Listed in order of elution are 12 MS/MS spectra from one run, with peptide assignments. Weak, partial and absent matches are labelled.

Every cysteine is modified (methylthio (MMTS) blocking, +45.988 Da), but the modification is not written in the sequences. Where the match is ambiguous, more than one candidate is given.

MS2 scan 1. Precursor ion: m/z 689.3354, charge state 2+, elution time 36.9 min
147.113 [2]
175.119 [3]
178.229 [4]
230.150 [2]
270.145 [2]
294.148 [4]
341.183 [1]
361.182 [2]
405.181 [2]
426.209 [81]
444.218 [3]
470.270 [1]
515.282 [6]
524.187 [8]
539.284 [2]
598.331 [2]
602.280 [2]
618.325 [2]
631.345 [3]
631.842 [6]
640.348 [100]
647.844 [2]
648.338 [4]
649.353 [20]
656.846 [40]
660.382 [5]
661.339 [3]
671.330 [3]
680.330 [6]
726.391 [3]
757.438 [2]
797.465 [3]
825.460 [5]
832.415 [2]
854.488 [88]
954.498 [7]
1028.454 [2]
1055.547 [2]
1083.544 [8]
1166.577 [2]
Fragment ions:
m/z 175.119: y1
m/z 660.382: y6
m/z 757.438: y7
m/z 854.488: y8
m/z 524.187: b4
m/z 602.280: b11++
m/z 426.209: b4-H3PO4
m/z 640.348: precursor-H3PO4++
m/z 680.330: precursor-H2O++
ID: REGT[+79.9663]PPPPPPPR 30%

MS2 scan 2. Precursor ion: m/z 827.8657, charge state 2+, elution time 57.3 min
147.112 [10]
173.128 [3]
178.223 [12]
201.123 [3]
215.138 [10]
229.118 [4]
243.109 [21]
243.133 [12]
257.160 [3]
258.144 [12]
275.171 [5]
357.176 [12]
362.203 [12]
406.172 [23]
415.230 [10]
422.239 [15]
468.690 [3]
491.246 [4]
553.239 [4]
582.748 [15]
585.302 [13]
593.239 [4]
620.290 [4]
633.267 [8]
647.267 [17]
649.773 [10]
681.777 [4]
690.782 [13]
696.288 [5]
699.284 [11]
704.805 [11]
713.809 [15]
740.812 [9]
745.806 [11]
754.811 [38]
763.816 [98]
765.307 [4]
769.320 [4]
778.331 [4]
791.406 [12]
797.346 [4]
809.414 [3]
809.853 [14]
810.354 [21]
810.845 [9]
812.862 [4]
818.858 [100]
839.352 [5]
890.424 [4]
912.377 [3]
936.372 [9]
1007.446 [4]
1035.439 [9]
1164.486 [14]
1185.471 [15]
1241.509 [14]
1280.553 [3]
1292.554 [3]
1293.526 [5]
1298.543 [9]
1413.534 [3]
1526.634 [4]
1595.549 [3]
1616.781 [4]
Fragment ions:
m/z 147.112: y1
m/z 275.171: y2
m/z 362.203: y3
m/z 491.246: y4
m/z 620.290: y5
m/z 890.424: y8
m/z 1185.471: y11
m/z 593.239: y11++
m/z 1298.543: y12
m/z 649.773: y12++
m/z 713.809: y13++
m/z 778.331: y14++
m/z 229.118: b2
m/z 357.176: b3
m/z 765.307: b7
m/z 936.372: b9
m/z 1035.439: b10
m/z 1164.486: b11
m/z 1293.526: b12
m/z 257.160: y2-H2O
m/z 258.144: y2-NH3
m/z 704.805: y13-H2O++
m/z 769.320: y14-H2O++
m/z 201.123: a2
m/z 1007.446: a10
m/z 818.858: precursor-H2O++
ID: VEQLGAEGNVEESQK, carrying a calcium ion in place of two protons (+37.947 Da) at an undetermined site 90%

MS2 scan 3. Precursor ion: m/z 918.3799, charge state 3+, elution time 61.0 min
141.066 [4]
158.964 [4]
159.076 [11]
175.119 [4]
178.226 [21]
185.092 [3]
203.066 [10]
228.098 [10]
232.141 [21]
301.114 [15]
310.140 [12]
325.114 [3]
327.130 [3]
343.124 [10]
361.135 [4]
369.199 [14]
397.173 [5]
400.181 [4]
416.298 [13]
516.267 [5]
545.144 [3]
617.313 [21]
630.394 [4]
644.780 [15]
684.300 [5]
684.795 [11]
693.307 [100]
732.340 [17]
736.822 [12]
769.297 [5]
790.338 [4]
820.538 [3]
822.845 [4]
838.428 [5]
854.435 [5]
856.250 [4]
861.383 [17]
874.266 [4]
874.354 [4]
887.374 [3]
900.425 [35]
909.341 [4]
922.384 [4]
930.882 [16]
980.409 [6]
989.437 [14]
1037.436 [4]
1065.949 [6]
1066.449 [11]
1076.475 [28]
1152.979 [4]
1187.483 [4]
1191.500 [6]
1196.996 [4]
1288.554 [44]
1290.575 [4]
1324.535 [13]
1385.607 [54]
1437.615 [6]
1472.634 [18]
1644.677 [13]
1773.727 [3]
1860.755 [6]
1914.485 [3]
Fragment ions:
m/z 175.119: y1
m/z 232.141: y2
m/z 369.199: y3
m/z 516.267: y4
m/z 617.313: y5
m/z 732.340: y6
m/z 861.383: y7
m/z 989.437: y8
m/z 1076.475: y9
m/z 1191.500: y10
m/z 1288.554: y11
m/z 644.780: y11++
m/z 1385.607: y12
m/z 693.307: y12++
m/z 1472.634: y13
m/z 736.822: y13++
m/z 1644.677: y15
m/z 822.845: y15++
m/z 1773.727: y16
m/z 887.374: y16++
m/z 1860.755: y17
m/z 930.882: y17++
m/z 980.409: y18++
m/z 1037.436: y19++
m/z 1065.949: y20++
m/z 1152.979: y22++
m/z 159.076: b2
m/z 361.135: b4
m/z 684.300: y12-H2O++
m/z 684.795: y12-NH3++
m/z 1187.483: y23-H2O++
m/z 141.066: b2-H2O
m/z 228.098: b3-H2O
m/z 343.124: b4-H2O
m/z 874.354: b10-H2O
m/z 185.092: internal SP
m/z 203.066: internal SD
m/z 310.140: internal PPD
m/z 397.173: internal DSPP
m/z 1066.449: y20++ M+1
ID: GTSDSSSGNVSEGDSPPDSQEDTFHGR at M+1 99%

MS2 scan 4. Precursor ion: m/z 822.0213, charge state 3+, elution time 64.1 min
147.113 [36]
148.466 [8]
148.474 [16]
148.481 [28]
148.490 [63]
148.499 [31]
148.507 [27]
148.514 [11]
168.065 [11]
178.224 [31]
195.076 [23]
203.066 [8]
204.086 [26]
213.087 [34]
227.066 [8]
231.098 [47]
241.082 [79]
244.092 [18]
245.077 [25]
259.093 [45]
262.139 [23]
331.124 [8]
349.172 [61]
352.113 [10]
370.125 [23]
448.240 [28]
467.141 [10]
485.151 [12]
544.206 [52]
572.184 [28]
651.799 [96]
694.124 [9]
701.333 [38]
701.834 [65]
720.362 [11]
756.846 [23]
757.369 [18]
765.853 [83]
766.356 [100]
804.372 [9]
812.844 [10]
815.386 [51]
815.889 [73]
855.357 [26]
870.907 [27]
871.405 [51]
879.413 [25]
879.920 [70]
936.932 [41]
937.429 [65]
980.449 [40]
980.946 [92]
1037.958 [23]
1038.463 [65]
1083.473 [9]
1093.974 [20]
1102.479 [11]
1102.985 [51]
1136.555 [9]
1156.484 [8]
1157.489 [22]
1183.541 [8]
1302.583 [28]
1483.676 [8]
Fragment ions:
m/z 147.113: y1
m/z 262.139: y2
m/z 349.172: y3
m/z 448.240: y4
m/z 1302.583: y11
m/z 651.799: y11++
m/z 701.333: y12++
m/z 765.853: y13++
m/z 815.386: y14++
m/z 879.413: y15++
m/z 936.932: y16++
m/z 980.449: y17++
m/z 1037.958: y18++
m/z 1102.479: y19++
m/z 259.093: b2
m/z 756.846: y13-H2O++
m/z 870.907: y15-NH3++
m/z 1093.974: y19-NH3++
m/z 241.082: b2-H2O
m/z 370.125: b3-H2O
m/z 485.151: b4-H2O
m/z 572.184: b5-H2O
m/z 231.098: a2
m/z 203.066: internal DS
m/z 227.066: internal ED-H2O
m/z 244.092: internal DQ
m/z 245.077: internal ED
m/z 331.124: internal SDQ
m/z 701.834: y12++ M+1
m/z 766.356: y13++ M+1
m/z 815.889: y14++ M+1
m/z 871.405: y15-NH3++ M+1
m/z 879.920: y15++ M+1
m/z 937.429: y16++ M+1
m/z 980.946: y17++ M+1
m/z 1038.463: y18++ M+1
m/z 1102.985: y19++ M+1
ID: EEEDSDQVEVPRDQENDVSDK at M+2 99%

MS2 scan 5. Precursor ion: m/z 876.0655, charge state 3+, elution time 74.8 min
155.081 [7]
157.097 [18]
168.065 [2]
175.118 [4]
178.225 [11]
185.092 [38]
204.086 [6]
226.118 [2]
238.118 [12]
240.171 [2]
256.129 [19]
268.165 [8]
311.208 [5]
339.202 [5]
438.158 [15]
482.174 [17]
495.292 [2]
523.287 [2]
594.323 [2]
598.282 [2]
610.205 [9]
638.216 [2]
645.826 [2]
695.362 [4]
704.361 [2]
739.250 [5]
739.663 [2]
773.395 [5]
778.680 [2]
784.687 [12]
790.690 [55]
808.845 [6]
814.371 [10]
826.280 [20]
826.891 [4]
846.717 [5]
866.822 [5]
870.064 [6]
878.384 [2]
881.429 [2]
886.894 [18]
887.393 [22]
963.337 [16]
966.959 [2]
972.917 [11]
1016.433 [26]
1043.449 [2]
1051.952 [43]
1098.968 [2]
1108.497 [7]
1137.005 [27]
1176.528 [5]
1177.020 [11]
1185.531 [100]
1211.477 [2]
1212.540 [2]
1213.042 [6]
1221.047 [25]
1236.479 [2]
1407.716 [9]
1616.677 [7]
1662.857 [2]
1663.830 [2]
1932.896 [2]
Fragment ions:
m/z 175.118: y1
m/z 438.158: y3
m/z 610.205: y5
m/z 739.250: y6
m/z 826.280: y7
m/z 963.337: y8
m/z 482.174: y8++
m/z 1236.479: y11
m/z 1616.677: y15
m/z 808.845: y15++
m/z 886.894: y16++
m/z 972.917: y18++
m/z 1016.433: y19++
m/z 1051.952: y20++
m/z 1108.497: y21++
m/z 1137.005: y22++
m/z 1185.531: y23++
m/z 790.690: y23+++
m/z 1221.047: y24++
m/z 814.371: y24+++
m/z 846.717: y25+++
m/z 185.092: b2
m/z 256.129: b3
m/z 523.287: b6
m/z 594.323: b7
m/z 645.826: b14++
m/z 695.362: b15++
m/z 1662.857: b18
m/z 878.384: y16-NH3++
m/z 1176.528: y23-H2O++
m/z 1177.020: y23-NH3++
m/z 1212.540: y24-NH3++
m/z 238.118: b3-H2O
m/z 157.097: a2
m/z 495.292: a6
m/z 155.081: internal PG
m/z 226.118: internal APG
m/z 268.165: internal PGL
m/z 339.202: internal APGL
m/z 887.393: y16++ M+1
m/z 1213.042: y24-NH3++ M+1
ID: SPAPGLASGDRPPSVSSVHSEGDCNR at M+1 99%

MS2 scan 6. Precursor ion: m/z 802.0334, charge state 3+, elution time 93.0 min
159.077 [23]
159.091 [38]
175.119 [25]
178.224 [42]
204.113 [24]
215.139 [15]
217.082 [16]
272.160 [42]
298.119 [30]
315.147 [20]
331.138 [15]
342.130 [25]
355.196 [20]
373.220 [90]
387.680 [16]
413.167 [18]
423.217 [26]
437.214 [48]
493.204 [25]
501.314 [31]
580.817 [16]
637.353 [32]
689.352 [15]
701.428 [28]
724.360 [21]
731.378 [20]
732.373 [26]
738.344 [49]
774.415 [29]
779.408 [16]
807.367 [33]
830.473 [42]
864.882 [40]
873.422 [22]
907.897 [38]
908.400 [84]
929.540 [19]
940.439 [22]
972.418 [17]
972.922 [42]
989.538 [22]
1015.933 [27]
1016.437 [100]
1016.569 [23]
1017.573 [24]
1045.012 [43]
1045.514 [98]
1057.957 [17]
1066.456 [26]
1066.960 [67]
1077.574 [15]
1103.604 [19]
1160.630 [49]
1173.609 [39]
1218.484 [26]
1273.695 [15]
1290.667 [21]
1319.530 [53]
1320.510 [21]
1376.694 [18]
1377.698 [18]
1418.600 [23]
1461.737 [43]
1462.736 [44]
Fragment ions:
m/z 175.119: y1
m/z 373.220: y3
m/z 501.314: y4
m/z 701.428: y6
m/z 830.473: y7
m/z 929.540: y8
m/z 1016.569: y9
m/z 1103.604: y10
m/z 1160.630: y11
m/z 580.817: y11++
m/z 1376.694: y13
m/z 732.373: y14++
m/z 907.897: y17++
m/z 972.418: y18++
m/z 1066.456: y20++
m/z 159.077: b2
m/z 272.160: b3
m/z 1015.933: b20++
m/z 355.196: b4-H2O
m/z 908.400: y17++ M+1
m/z 972.922: y18++ M+1
m/z 1016.437: b20++ M+1
m/z 1017.573: y9 M+1
m/z 1066.960: y20++ M+1
m/z 1377.698: y13 M+1
ID: TGLTSESDCSSEGSSVESLKPTR at M+1 90%

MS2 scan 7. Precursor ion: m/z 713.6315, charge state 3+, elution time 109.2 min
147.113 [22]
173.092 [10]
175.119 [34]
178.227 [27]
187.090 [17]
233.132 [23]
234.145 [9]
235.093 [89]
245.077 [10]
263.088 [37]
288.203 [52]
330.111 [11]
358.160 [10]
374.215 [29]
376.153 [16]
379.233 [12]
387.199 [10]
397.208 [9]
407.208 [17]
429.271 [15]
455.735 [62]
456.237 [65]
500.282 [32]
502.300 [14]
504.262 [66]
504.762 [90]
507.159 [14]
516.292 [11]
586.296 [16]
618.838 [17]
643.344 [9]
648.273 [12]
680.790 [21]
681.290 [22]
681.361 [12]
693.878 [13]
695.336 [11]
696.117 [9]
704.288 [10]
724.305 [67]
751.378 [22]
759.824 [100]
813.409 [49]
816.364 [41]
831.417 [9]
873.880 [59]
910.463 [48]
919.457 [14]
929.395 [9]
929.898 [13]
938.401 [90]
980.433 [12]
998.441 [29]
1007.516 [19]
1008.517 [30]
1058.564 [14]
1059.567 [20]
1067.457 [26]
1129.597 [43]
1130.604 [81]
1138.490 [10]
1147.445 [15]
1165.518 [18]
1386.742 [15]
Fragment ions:
m/z 175.119: y1
m/z 374.215: y3
m/z 586.296: y5
m/z 1147.445: y10
m/z 680.790: y12++
m/z 724.305: y13++
m/z 759.824: y14++
m/z 816.364: y15++
m/z 873.880: y16++
m/z 938.401: y17++
m/z 263.088: b2
m/z 507.159: b4
m/z 929.395: y17-H2O++
m/z 245.077: b2-H2O
m/z 235.093: a2
m/z 358.160: internal LED
m/z 681.290: y12++ M+1
m/z 929.898: y17-H2O++ M+1
ID: CLEDLASGRPECGEPDAQR at M+1 99%

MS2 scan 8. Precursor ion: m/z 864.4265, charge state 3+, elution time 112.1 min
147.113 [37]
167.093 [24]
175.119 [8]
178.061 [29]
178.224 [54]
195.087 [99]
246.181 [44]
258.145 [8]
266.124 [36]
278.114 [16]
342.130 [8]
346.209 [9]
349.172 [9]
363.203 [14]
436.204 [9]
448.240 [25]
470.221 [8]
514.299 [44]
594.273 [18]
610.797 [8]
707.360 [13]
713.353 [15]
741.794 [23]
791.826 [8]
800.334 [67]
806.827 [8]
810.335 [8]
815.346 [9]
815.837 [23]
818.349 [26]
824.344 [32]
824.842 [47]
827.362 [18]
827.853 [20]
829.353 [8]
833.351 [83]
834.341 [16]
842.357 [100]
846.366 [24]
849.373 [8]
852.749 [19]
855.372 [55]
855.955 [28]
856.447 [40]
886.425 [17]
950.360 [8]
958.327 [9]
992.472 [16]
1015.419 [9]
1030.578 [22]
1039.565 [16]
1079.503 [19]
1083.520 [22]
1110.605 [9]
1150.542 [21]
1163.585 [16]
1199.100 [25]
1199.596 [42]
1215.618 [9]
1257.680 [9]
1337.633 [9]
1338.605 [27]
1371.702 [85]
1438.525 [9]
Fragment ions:
m/z 147.113: y1
m/z 349.172: y3
m/z 436.204: y4
m/z 594.273: y6
m/z 707.360: y7
m/z 1030.578: y10
m/z 1371.702: y13
m/z 1163.585: y22++
m/z 1199.100: y23++
m/z 195.087: b2
m/z 266.124: b3
m/z 1083.520: b11
m/z 610.797: b12++
m/z 886.425: b17++
m/z 167.093: a2
m/z 258.145: internal GSI
m/z 342.130: internal PDE
m/z 1199.596: y23++ M+1
ID: GHAGSINEVAFHPDEPIILSASSDK 90%

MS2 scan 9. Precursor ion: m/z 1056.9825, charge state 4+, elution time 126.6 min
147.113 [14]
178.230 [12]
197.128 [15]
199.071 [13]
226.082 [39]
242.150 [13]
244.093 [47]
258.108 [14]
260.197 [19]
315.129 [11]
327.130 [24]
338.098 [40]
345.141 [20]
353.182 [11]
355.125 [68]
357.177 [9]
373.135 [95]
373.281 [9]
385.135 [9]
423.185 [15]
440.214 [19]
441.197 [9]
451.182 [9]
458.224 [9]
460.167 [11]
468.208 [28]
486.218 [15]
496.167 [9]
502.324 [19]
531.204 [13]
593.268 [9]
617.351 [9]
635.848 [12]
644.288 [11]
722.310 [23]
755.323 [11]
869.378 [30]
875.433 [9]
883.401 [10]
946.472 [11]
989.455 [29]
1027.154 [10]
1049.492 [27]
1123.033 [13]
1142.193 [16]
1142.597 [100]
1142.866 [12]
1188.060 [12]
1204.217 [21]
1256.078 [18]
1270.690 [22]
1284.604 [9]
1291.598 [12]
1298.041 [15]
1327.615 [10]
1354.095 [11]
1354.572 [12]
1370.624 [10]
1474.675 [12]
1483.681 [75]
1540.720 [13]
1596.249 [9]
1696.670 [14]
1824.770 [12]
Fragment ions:
m/z 147.113: y1
m/z 260.197: y2
m/z 373.281: y3
m/z 502.324: y4
m/z 617.351: y5
m/z 875.433: y7
m/z 946.472: y8
m/z 1142.597: y10
m/z 1270.690: y11
m/z 635.848: y11++
m/z 1049.492: y18++
m/z 1123.033: y19++
m/z 1256.078: y21++
m/z 1291.598: y22++
m/z 1370.624: y24++
m/z 989.455: y26+++
m/z 1027.154: y27+++
m/z 244.093: b2
m/z 373.135: b3
m/z 486.218: b4
m/z 1474.675: y26-H2O++
m/z 226.082: b2-H2O
m/z 355.125: b3-H2O
m/z 468.208: b4-H2O
m/z 345.141: a3
m/z 458.224: a4
m/z 197.128: internal PV
m/z 242.150: internal IQ
m/z 258.108: internal EQ
m/z 315.129: internal QAD
m/z 357.177: internal NEI
m/z 460.167: internal DSEQ
m/z 593.268: internal PESAAH
ID: ENEIQADSEQLPESAAHEFPENEENDKPVAEEDELLK at M+2 98%

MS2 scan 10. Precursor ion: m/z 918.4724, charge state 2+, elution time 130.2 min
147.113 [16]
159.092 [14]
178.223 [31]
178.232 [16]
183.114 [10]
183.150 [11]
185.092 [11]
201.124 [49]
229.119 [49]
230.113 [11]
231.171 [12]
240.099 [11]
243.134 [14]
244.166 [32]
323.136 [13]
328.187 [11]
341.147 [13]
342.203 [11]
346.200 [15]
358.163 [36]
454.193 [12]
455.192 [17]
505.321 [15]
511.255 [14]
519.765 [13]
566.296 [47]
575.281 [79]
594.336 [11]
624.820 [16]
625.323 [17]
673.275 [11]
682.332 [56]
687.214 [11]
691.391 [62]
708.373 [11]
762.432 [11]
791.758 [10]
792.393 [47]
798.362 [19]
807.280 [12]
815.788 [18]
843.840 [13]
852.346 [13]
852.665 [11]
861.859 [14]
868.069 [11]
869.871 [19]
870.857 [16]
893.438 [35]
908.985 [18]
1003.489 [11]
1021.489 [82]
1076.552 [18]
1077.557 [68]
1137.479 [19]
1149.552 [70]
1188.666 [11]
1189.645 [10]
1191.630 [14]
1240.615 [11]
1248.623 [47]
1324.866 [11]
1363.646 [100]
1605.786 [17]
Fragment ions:
m/z 231.171: y2
m/z 566.296: b5
m/z 792.393: b7
m/z 893.438: b8
m/z 1021.489: b9
m/z 511.255: b9++
m/z 1149.552: b10
m/z 575.281: b10++
m/z 1248.623: b11
m/z 624.820: b11++
m/z 1363.646: b12
m/z 682.332: b12++
m/z 1605.786: b14
m/z 342.203: y3-H2O
m/z 1003.489: b9-H2O
m/z 183.114: internal LS-H2O
m/z 201.124: internal LS
m/z 229.119: internal DI
m/z 230.113: internal TQ
m/z 243.134: internal IE
m/z 328.187: internal VDI
m/z 358.163: internal DIE
m/z 625.323: b11++ M+1
ID: ILSHDPETQQVDIEVL 99%

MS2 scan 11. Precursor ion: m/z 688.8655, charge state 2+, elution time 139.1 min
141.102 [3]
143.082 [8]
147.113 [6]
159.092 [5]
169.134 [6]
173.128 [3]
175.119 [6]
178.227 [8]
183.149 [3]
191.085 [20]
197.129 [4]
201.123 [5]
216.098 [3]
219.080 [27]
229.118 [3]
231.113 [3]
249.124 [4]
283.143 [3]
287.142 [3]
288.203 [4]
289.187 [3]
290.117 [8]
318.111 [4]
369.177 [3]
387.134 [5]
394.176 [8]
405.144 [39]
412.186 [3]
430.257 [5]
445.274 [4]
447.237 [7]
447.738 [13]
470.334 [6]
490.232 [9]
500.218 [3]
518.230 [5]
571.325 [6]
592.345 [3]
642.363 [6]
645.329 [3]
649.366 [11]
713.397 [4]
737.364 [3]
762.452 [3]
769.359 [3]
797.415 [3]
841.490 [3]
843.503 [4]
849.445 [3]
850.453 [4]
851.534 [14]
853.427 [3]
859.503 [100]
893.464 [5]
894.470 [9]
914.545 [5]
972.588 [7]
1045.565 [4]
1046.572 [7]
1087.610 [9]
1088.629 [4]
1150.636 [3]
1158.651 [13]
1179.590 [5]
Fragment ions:
m/z 147.113: y1
m/z 289.187: y3
m/z 445.274: y5
m/z 592.345: y6
m/z 649.366: y7
m/z 762.452: y8
m/z 859.503: y9
m/z 430.257: y9++
m/z 972.588: y10
m/z 1087.610: y11
m/z 1158.651: y12
m/z 219.080: b2
m/z 290.117: b3
m/z 405.144: b4
m/z 518.230: b5
m/z 201.123: y2-NH3
m/z 387.134: b4-H2O
m/z 500.218: b5-H2O
m/z 191.085: a2
m/z 490.232: a5
m/z 143.082: internal AA
m/z 229.118: internal DI
m/z 318.111: internal MAD
m/z 571.325: internal PLGFGV
ID: SMADIPLGFGVAAK 99%

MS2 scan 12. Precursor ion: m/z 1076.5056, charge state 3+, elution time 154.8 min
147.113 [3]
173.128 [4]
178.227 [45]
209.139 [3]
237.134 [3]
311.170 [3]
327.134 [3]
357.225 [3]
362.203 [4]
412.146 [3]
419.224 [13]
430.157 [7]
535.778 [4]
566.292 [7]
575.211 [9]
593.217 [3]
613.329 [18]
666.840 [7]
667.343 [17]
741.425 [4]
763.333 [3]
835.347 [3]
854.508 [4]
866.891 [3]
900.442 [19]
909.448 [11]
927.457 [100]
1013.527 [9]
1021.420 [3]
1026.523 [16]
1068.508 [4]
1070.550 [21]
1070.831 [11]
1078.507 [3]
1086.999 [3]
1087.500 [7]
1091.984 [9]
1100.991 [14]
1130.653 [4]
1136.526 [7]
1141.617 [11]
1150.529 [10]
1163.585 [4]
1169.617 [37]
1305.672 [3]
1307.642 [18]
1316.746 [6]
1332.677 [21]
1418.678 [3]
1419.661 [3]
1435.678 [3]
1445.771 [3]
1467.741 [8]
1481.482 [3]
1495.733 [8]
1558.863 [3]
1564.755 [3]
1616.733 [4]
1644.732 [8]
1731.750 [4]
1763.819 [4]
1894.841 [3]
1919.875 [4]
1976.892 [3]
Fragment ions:
m/z 147.113: y1
m/z 362.203: y4
m/z 419.224: y5
m/z 566.292: y6
m/z 667.343: y7
m/z 927.457: y9
m/z 1026.523: y10
m/z 1163.585: y11
m/z 1307.642: y13
m/z 1435.678: y14
m/z 1731.750: y16
m/z 1894.841: y17
m/z 357.225: b3
m/z 900.442: b8
m/z 1013.527: b9
m/z 1070.550: b10
m/z 535.778: b10++
m/z 1169.617: b11
m/z 1332.677: b12
m/z 666.840: b12++
m/z 1495.733: b13
m/z 1644.732: b14
m/z 1919.875: b16
m/z 1976.892: b17
m/z 1100.991: b19++
m/z 1150.529: b20++
m/z 909.448: y9-H2O
m/z 1418.678: y14-NH3
m/z 1564.755: y15-H2O
m/z 1091.984: b19-H2O++
m/z 173.128: a2
m/z 1141.617: a11
m/z 1467.741: a13
m/z 209.139: internal HV-CO
m/z 237.134: internal HV
m/z 327.134: internal YY
ID: ISRVEAEDLGVYYCFQGSHVPYTFGGGTK at M+1 99%

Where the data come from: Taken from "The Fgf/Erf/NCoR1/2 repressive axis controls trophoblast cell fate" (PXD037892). The sample was obtained from Mus musculus. Sample details: strain: TSGFP trophoblast stem cell line; material: trophoblast stem cells; genotype: Tbl1x-3xFlag overexpression; treatment: PD0325901; dose: 3 µM; extract: anti-FLAG co-immunoprecipitation of nuclear extract, on-bead digest; method: Orbitrap Fusion Lumos. The protein sample was treated with trypsin for digestion. Method used for fragmentation: HCD.